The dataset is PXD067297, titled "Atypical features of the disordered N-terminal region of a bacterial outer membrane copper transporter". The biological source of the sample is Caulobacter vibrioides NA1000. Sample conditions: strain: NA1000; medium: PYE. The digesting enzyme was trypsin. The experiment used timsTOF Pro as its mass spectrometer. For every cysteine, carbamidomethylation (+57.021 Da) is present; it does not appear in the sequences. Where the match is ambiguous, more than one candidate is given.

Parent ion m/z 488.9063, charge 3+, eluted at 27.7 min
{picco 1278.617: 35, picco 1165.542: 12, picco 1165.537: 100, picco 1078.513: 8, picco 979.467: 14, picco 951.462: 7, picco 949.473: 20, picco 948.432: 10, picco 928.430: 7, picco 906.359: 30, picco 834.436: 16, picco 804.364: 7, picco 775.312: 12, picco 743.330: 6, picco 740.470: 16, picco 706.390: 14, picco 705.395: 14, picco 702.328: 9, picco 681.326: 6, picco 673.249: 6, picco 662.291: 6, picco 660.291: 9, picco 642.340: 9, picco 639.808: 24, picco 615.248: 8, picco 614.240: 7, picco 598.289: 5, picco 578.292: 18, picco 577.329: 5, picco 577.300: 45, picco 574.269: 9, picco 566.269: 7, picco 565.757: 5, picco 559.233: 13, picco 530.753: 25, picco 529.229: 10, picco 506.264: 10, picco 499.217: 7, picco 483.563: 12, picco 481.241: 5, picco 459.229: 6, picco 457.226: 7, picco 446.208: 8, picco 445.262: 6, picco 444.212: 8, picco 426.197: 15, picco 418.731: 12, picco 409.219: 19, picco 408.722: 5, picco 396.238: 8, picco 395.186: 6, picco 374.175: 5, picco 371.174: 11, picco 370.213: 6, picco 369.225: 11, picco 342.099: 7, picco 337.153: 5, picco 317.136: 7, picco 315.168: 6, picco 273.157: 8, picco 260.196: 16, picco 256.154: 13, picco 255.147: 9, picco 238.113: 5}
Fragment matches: y2 at 260.20; internal KAD at 315.17; y7-18^2+ at 408.72; internal DEKA at 444.21; internal KADM at 446.21; y4 at 506.26; b9-17^2+ at 529.23; y9-18^2+ at 530.75; y10-18^2+ at 574.27; y5 at 577.30; y11^2+ at 639.81; y6 at 705.40; y7 at 834.44; y8 at 949.47; y9 at 1078.51; y10 at 1165.54; y11 at 1278.62
Shortlist:
1. WISEDEKADMLK - firm, 99%
Elemental formula: C64H101N15O22S | Error: +0.3 ppm | Intensity explained: 34% | Backbone bonds with an ion: 9 of 11 | Organism: Caulobacter vibrioides